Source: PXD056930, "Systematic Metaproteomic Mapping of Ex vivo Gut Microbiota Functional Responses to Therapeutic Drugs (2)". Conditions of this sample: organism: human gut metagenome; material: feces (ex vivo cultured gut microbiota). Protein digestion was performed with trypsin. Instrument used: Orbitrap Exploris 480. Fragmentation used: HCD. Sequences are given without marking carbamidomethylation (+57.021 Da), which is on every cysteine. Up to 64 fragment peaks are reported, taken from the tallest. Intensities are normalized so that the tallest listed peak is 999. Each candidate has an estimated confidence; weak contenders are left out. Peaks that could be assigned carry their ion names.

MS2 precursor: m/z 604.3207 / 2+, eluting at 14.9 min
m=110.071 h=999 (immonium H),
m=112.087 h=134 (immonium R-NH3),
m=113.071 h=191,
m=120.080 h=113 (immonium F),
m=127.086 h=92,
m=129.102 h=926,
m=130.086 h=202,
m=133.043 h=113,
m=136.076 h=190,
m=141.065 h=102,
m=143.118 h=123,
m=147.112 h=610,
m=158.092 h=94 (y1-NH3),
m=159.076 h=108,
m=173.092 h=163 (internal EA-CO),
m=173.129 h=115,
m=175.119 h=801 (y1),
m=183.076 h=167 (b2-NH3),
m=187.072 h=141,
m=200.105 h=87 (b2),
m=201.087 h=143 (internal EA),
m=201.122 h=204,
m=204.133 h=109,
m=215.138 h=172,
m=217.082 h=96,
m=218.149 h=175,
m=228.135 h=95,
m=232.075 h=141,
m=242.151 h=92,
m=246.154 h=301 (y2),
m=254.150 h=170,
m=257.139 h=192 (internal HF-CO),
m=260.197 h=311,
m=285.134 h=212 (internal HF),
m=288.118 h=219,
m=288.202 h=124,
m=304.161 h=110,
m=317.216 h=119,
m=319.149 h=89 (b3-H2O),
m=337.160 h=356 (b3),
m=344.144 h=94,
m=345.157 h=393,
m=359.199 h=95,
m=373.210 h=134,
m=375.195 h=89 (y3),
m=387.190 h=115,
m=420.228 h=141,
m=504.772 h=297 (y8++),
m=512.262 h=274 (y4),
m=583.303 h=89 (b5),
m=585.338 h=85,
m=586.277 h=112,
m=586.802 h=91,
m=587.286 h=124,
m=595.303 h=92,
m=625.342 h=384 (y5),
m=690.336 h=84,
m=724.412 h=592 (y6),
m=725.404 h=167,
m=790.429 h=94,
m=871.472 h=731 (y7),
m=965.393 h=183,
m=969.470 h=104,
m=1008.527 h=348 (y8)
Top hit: AQHFVIHEAR - 99%
PTMs: none
Chemical formula: C54H82N18O14
Explained intensity: 48%
Bonds covered: 8 of 9
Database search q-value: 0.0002
Measured neutral mass: 1206.627 Da
Order taken from the database: A1-Q2